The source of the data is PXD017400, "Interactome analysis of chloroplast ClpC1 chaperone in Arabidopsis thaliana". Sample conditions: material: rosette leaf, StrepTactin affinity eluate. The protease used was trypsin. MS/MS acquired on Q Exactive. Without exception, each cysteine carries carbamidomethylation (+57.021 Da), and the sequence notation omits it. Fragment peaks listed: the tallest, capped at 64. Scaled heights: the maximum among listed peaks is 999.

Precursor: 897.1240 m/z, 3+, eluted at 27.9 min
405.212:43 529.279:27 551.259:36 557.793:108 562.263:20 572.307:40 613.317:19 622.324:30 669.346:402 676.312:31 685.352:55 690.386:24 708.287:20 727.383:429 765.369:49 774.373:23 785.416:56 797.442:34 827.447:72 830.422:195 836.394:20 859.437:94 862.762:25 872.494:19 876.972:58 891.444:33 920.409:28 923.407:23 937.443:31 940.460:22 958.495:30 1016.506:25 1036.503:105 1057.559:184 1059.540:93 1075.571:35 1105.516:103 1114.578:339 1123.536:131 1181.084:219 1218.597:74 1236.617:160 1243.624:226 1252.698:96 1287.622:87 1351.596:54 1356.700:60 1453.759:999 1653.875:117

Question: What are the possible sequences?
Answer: LSKDQSDYVSIPIEGPYKPPHYR (almost certain)

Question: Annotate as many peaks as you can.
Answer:
529.279  y8^2
557.793  y9^2
562.263  b10^2
572.307  b5
613.317  y10-H2O^2
622.324  y10^2
669.346  y5
727.383  y12^2
774.373  b7
797.442  y6
827.447  y14^2
830.422  y21^3
859.437  y22^3
876.972  y15^2
891.444  precursor-NH3^3
920.409  b8-NH3
937.443  b8
958.495  y16^2
1036.503  b9
1057.559  y8
1059.540  b19^2
1105.516  b10-H2O
1114.578  y9
1123.536  b10
1181.084  y20^2
1218.597  b11-H2O
1236.617  b11
1243.624  y10
1356.700  y11
1453.759  y12
1653.875  y14